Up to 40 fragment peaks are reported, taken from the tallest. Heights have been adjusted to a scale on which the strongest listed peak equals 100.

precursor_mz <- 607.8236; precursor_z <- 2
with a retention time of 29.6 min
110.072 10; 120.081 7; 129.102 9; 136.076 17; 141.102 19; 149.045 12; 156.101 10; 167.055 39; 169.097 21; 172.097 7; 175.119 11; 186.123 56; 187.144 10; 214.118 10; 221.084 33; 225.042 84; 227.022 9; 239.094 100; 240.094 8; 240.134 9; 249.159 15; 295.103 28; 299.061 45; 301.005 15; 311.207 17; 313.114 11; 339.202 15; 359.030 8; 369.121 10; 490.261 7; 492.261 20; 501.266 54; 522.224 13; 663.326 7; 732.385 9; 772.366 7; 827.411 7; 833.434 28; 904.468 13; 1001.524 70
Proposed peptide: NVPATELK[+72.0211]DR, probable
Modified residues: lactylation on K8; Calculated monoisotopic mass: 1213.6303 Da; Matched intensity: 32%; Backbone bonds with an ion: 6 of 9; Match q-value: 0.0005; Source protein: Probable cytochrome P450 12a4, mitochondrial (LOC113205673, A0A9C6UFA3); Residues: 298-307; Measured neutral mass: 1213.633 Da; Residues whose order the peaks leave open: N1-V2, E6-L7, K8-D9
Fragment annotation:
175.119	y1
490.261	y3
732.385	y5
833.434	y6
904.468	y7
1001.524	y8
501.266	y8++
214.118	b2
492.261	y8-H2O++
186.123	a2

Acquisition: Taxon: Frankliniella sp. BIOUG14947-G11. Sample conditions: material: whole insect; extract: anti-lactyllysine immunoaffinity enrichment. Enzyme: trypsin. Fragmentation by HCD; spectra measured on Q Exactive HF.